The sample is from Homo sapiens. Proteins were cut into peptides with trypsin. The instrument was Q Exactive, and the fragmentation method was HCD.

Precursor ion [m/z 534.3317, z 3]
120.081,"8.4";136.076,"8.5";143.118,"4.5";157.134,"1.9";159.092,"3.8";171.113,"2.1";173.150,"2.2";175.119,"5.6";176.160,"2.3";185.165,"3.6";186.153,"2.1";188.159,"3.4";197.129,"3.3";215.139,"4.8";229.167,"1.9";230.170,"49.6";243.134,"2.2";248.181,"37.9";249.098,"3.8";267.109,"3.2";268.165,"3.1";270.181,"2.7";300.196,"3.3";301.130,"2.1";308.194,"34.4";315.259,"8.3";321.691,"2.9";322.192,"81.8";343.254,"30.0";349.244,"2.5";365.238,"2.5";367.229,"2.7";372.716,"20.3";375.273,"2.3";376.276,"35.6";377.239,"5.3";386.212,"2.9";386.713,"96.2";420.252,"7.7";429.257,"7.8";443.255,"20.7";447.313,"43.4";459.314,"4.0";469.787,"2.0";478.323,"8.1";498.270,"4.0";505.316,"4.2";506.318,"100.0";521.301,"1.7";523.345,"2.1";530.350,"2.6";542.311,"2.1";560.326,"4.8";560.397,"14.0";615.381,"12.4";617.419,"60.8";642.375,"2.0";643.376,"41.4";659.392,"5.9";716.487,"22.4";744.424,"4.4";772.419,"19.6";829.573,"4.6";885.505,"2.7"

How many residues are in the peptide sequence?
Number of residues: 10.

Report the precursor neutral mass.
From (m/z − 1.00728) × 3 we get 1599.973 Da.

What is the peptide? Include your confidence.
[TMT6plex]-LYHELVGLAK[TMT6plex] (99%)

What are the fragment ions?
b2	506.318
b4^2	386.713
b3^2	322.192
y4	617.419
cleaved tag	230.170
y2	447.313
b3	643.376
y1	376.276
b1	343.254
y5	716.487
b5^2	443.255
b4	772.419
y3	560.397
a3	615.381
imm(Y)	136.076
a1	315.259
a2	478.323
y9^3	420.252
internal EL-28	215.139
y6	829.573
internal GL-28	143.118
a4	744.424
internal HE-18	249.098
internal HE	267.109
b5	885.505
internal LVG	270.181
internal EL	243.134
internal GL	171.113
internal YH	301.130
b7^2	521.301